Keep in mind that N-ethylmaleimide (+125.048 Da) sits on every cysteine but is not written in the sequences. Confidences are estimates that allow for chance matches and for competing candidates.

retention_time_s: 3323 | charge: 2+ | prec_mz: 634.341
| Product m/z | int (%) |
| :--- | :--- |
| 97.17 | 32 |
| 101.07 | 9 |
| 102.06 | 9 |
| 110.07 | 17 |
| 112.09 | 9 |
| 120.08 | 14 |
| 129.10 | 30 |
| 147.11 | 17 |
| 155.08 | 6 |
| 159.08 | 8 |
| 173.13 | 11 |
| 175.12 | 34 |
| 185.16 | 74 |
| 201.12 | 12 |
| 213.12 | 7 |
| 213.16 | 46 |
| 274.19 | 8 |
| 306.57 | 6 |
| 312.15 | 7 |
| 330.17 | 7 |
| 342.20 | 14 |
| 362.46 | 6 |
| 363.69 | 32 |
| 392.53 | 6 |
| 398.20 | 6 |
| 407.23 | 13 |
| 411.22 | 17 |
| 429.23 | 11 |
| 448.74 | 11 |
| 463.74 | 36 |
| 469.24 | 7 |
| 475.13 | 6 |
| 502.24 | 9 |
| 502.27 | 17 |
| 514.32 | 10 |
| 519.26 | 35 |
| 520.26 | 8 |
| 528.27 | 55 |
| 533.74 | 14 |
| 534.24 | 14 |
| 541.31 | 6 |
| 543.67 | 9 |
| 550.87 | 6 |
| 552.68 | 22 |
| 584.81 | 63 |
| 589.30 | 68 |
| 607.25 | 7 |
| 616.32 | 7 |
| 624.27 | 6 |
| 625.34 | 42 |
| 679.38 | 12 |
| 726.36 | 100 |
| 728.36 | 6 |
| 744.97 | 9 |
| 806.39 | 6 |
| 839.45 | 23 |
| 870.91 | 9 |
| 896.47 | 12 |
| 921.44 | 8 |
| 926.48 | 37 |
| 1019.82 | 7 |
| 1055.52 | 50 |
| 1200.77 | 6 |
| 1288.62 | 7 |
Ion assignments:
175.12 y(1) +R
274.19 y(2) +V
502.27 y(4) +NN
589.30 y(5) +S
726.36 y(6) +H
363.69 y(6)(2+)
839.45 y(7) +L
926.48 y(8) +S
463.74 y(8)(2+)
1055.52 y(9) +E
528.27 y(9)(2+)
584.81 y(10)(2+) +L
213.16 b(2) +VL
342.20 b(3) +E
429.23 b(4) +S
679.38 b(6) +LH
519.26 y(9)-H2O(2+)
411.22 b(4)-H2O
185.16 a(2)
625.34 prec-H2O(2+)
173.13 internal SL-CO
201.12 internal SL
312.15 internal LES-H2O
330.17 internal LES
102.06 immonium E
110.07 immonium H
112.09 immonium R-NH3
Sequences that fit: {"VLESLHSNNVR": "99%"}
Modified residues: none; Intensity explained: 69%; Species: Drosophila melanogaster; Order not fixed by the main ion series: none

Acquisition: This sample is of Drosophila melanogaster origin. Recorded for this sample: strain: S2R+; material: cells; genotype: control knockdown (lacZ dsRNA). Digestion was done with trypsin. The peptide ions were fragmented by HCD; the mass spectrometer was Q Exactive Plus.